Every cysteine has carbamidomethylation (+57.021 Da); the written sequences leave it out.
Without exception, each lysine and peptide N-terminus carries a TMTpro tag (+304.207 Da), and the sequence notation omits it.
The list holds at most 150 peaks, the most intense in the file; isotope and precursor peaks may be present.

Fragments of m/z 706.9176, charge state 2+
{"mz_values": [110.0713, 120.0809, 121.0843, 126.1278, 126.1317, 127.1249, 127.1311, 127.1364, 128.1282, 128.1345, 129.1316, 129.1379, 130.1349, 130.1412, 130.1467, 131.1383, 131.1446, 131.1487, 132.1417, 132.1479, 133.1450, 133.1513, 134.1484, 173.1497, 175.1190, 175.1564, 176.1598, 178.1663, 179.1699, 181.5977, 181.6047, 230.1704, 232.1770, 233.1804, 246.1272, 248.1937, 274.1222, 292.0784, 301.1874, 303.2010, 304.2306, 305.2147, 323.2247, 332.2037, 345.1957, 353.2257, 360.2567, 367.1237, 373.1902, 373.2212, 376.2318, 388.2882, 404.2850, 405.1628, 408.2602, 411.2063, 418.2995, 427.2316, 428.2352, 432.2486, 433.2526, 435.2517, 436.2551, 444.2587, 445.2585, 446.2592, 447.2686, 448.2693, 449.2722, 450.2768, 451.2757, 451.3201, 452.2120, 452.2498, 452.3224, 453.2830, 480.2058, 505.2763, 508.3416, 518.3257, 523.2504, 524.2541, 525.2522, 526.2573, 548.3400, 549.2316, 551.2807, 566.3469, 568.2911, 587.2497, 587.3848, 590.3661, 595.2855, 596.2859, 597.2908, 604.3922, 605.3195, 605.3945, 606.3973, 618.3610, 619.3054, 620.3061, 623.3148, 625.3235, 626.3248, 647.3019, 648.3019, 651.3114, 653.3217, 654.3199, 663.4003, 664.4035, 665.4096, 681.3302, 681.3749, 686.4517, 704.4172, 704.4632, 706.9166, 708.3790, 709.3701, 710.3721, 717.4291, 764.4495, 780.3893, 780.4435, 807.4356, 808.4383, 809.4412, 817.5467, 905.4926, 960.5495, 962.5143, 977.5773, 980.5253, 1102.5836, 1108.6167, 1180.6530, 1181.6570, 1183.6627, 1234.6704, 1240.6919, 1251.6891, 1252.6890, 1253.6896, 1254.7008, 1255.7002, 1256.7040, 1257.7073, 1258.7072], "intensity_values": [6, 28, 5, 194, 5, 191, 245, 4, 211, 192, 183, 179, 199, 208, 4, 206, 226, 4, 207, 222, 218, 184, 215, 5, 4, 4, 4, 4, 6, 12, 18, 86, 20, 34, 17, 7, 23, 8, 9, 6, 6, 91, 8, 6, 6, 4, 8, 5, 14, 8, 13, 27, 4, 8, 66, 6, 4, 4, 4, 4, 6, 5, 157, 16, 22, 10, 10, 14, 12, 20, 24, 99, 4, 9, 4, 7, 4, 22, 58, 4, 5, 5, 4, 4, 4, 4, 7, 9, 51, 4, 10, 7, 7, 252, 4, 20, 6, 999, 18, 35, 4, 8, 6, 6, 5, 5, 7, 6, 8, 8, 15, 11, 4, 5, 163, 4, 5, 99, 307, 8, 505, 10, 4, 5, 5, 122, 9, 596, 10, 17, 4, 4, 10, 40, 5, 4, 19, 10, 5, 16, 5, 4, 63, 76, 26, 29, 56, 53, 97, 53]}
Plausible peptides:
1. MCLVPGK (confidence 99%)
PTMs: only the fixed ones; Elemental formula: C50[13C]14H111N11[15N]4O15S2; Intensity explained: 84%; From protein: Trafficking protein particle complex subunit 11 (Trappc11, B2RXC1); Location: 657-663; Precursor neutral mass: 1411.821 Da
Fragment ions:
126.1278: reporter ion
126.1317: reporter ion
127.1249: reporter ion
127.1311: reporter ion
127.1364: reporter ion
128.1282: reporter ion
128.1345: reporter ion
129.1316: reporter ion
129.1379: reporter ion
130.1349: reporter ion
130.1412: reporter ion
130.1467: reporter ion
131.1383: reporter ion
131.1446: reporter ion
131.1487: reporter ion
132.1417: reporter ion
132.1479: reporter ion
133.1450: reporter ion
133.1513: reporter ion
134.1484: reporter ion
246.1272: internal-CL-CO
274.1222: internal-CL
305.2147: tag ion
373.1902: internal-CLV
408.2602: a1
436.2551: b1
451.3201: y1
452.3224: y1 M+1
508.3416: y2
568.2911: a2
587.3848: y3-H2O
596.2859: b2
597.2908: b2 M+1
605.3945: y3
606.3973: y3 M+1
681.3749: a3
686.4517: y4-H2O
704.4632: y4
706.9166: precursor++
709.3701: b3
710.3721: b3 M+1
780.4435: a4
808.4383: b4
809.4412: b4 M+1
817.5467: y5
905.4926: b5
960.5495: y6-NH3
962.5143: b6
977.5773: y6

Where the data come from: The specimen is from Mus musculus. Conditions of this sample: multiplex: pooled TMTpro-16plex channels of mixed experimental conditions. Digested with trypsin. Instrument: Orbitrap Eclipse, HCD.